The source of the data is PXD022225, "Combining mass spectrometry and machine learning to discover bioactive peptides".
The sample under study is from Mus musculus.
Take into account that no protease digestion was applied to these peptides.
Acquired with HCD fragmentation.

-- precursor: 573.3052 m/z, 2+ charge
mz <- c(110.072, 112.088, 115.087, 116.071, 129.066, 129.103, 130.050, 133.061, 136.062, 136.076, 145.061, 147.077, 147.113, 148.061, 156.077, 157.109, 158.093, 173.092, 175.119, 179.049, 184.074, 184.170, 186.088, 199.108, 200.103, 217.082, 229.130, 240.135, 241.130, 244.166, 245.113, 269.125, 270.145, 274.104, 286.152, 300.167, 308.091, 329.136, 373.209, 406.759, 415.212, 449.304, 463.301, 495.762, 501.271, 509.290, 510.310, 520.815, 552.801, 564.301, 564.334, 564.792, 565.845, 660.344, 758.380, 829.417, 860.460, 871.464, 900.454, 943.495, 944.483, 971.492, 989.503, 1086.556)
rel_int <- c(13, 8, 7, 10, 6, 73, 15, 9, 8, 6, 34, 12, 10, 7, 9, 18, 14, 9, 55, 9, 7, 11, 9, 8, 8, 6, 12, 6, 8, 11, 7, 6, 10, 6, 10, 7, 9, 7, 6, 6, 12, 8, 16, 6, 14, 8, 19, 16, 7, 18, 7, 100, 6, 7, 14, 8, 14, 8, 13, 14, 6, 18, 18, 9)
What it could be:
#1 RESLSGQAAAR - 99%
Modified residues: none
Chemical formula: C45H80N18O17
Monoisotopic mass: 1144.5949 Da
Mass error: +0.8 ppm
Share of listed intensity explained: 43%
Bond coverage: 7 of 10
From protein: Cytochrome b-c1 complex subunit Rieske, mitochondrial (Uqcrfs1, Q9CR68)
Position in protein: 52-62
Taxon: Mus musculus
Stretches of unproven order: S3-L4, S5-Q7
Marked peaks: 175.119 -> y1, 660.344 -> y7, 860.460 -> y9, 989.503 -> y10, 286.152 -> b2, 758.380 -> b7, 829.417 -> b8, 415.212 -> b8²⁺, 900.454 -> b9, 971.492 -> b10, 157.109 -> y1-H2O, 158.093 -> y1-NH3, 229.130 -> y2-NH3, 300.167 -> y3-NH3, 269.125 -> b2-NH3, 943.495 -> a10, 564.301 -> prec-H2O²⁺, 564.792 -> prec-NH3²⁺, 112.088 -> immonium R-NH3